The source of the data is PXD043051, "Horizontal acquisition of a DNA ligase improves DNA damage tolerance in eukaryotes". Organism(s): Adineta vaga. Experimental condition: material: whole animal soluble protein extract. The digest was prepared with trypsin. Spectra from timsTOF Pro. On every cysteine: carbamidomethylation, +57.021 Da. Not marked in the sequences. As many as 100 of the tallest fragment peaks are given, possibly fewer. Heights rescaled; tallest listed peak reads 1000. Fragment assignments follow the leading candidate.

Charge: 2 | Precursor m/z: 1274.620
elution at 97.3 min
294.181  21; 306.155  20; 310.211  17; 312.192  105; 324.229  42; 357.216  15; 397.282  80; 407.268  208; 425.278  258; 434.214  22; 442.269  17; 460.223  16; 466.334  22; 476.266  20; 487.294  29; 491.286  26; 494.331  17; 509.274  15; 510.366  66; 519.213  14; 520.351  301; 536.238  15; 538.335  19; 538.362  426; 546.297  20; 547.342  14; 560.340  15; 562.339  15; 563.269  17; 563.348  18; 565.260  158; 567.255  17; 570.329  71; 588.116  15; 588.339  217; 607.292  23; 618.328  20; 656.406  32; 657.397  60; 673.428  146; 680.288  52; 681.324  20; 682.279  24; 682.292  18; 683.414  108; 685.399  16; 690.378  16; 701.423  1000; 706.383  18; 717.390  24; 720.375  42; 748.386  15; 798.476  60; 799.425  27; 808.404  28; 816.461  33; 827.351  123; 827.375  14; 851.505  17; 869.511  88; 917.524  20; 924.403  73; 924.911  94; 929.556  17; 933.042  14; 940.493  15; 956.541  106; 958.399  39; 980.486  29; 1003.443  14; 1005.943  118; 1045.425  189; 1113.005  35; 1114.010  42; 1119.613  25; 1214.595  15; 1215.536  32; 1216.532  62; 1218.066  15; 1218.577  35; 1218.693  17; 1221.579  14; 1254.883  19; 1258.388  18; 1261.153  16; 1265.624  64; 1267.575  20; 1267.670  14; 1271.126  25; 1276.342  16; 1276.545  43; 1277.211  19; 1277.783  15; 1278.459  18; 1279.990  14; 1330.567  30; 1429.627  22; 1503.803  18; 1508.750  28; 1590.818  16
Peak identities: y2 +MR at 306.155 | y3 +Q at 434.214 | y4 +M at 565.260 | y5 +D at 680.288 | y6 +F at 827.351 | y7 +M at 958.399 | y8 +S at 1045.425 | y10 +AV at 1215.536 | y11 +D at 1330.567 | y12 +V at 1429.627 | y16(2+) at 924.403 | y17(2+) +Y at 1005.943 | y19(2+) +TI at 1113.005 | y21(2+) +PI at 1218.066 | b3 +LPI at 324.229 | b4 +T at 425.278 | b5 +I at 538.362 | b6 +Y at 701.423 | b7 +P at 798.476 | b8 +A at 869.511 | b9 +S at 956.541 | b10 +Y at 1119.613 | b11 +V at 1218.693 | b14 +DAV at 1503.803 | b15 +S at 1590.818 | b4-H2O at 407.268 | b5-H2O at 520.351 | b6-H2O at 683.414 | b8-H2O at 851.505 | a4 at 397.282 | a5 at 510.366 | a6 at 673.428 | precursor-H2O(2+) at 1265.624 | int PIT-H2O at 294.181 | int PIT at 312.192 | int ITIY at 491.286 | int PITIY at 588.339 | y16(2+) isotope at 924.911 | y21(2+) isotope at 1218.577
Call: LPITIYPASYVDAVSMFDMQMR (99%)
Modified residues: none | Theoretical neutral mass: 2547.2212 Da | Cleavages seen: 18 of 21 | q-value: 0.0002